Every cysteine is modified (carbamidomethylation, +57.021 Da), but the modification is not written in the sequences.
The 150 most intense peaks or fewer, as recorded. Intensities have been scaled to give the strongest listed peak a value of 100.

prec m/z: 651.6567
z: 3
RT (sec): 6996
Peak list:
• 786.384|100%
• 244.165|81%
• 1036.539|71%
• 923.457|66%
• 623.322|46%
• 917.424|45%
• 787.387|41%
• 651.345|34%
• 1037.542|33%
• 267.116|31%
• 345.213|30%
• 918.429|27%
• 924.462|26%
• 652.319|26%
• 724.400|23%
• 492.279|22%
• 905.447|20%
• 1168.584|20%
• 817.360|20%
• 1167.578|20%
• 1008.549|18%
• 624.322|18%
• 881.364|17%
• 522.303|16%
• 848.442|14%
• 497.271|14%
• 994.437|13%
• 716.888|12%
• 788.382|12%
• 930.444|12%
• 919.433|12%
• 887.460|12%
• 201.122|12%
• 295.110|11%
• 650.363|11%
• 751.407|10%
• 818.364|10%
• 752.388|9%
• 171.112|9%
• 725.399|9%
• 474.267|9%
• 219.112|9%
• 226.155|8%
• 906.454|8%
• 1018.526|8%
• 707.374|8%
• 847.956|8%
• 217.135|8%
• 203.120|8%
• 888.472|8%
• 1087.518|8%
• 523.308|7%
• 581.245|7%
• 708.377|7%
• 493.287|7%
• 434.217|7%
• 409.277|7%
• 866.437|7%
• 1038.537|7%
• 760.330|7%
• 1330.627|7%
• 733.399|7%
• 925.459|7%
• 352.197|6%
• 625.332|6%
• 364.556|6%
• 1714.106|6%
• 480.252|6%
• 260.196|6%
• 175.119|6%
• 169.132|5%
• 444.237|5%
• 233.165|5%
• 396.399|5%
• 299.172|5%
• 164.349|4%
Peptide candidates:
#1 GLTLHGATN[Deamidated]GLMYMFTPK - 99%
PTMs: deamidation on N9
Precursor mass error: -2.7 ppm
Intensity explained: 67%
Bonds covered: 11 of 17
Source protein: Sodium- and chloride-dependent transporter XTRP3 (SLC6A20, Q9NP91)
Precursor neutral mass: 1951.948 Da
Marked peaks: 171.112 (b2+) | 226.155 (y2-H2O+) | 244.165 (y2+) | 267.116 (int(MY-CO)) | 295.110 (int(MY)) | 345.213 (y3+) | 352.197 (int(TLH)) | 474.267 (y4-H2O+) | 492.279 (y4+) | 493.287 (y4+ M+1) | 522.303 (b5+) | 523.308 (b5+ M+1) | 623.322 (y5+) | 624.322 (y5+ M+1) | 733.399 (b8-H2O+) | 751.407 (b8+) | 786.384 (y6+) | 787.387 (y6+ M+1) | 866.437 (b9+) | 905.447 (b10-H2O+) | 906.454 (b10-H2O+ M+1) | 917.424 (y7+) | 918.429 (y7+ M+1) | 919.433 (y7+ M+2) | 923.457 (b10+) | 924.462 (b10+ M+1) | 925.459 (b10+ M+2) | 1008.549 (a11+) | 1018.526 (b11-H2O+) | 1036.539 (b11+) | 1037.542 (b11+ M+1) | 1038.537 (b11+ M+2) | 1087.518 (y9+) | 1167.578 (b12+) | 1168.584 (b12+ M+1)

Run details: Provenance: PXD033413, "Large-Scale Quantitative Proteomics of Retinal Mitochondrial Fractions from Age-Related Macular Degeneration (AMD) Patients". The sample material stems from Homo sapiens. Experimental condition: material: retinal pigment epithelium, organelle-enriched fraction; clinical group: early AMD (Minnesota Grading System stage 2). Peptides were produced with trypsin as the protease. Instrument: Orbitrap Fusion Lumos.